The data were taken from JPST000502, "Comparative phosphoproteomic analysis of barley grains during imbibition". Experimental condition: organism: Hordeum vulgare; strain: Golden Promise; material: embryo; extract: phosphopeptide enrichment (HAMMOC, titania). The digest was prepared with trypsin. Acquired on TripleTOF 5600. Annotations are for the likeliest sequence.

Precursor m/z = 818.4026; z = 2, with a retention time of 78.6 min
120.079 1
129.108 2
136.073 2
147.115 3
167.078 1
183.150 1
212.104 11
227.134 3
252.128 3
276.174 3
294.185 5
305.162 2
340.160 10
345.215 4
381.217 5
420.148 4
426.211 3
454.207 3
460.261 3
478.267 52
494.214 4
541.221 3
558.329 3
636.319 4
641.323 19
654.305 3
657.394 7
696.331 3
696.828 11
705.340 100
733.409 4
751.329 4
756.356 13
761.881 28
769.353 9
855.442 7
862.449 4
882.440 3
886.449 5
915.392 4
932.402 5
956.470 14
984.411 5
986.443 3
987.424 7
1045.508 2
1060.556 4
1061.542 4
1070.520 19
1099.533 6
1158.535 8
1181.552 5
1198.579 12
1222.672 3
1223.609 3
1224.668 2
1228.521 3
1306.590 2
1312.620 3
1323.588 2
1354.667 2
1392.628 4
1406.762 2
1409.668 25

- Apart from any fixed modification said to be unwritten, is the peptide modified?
  Yes, specifically acetylation on the N-terminus.

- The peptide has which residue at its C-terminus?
  K, that is, lysine.

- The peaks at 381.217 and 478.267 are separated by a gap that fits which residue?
  The residue mass of proline (P) is 97.053, which matches the gap of 97.050.

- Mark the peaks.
  y12^2 (705.340) | y4 (478.267) | y13^2 (761.881) | y12 (1409.668) | y5 (641.323) | y9 (1070.520) | y8 (956.470) | y6 (756.356) | y10 (1198.579) | internal-PN (212.104) | y12-NH3^2 (696.828) | internal-PNQ (340.160) | b10 (1158.535) | y7 (855.442) | y10-NH3 (1181.552) | y3 (381.217) | y2 (294.185) | b8-H2O (862.449) | y12-NH3 (1392.628) | y12-H2O^2 (696.331) | y11 (1312.620) | internal-PNQN (454.207) | y1 (147.115) | y2-H2O (276.174) | y4-H2O (460.261) | Imm-Y (136.073) | Imm-F (120.079)

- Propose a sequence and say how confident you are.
  (ac)-ALPNQNTVDYPSFK, 99%

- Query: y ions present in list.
  y1, y2, y3, y4, y5, y6, y7, y8, y9, y10, y11, y12 and y13.

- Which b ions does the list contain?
  b10.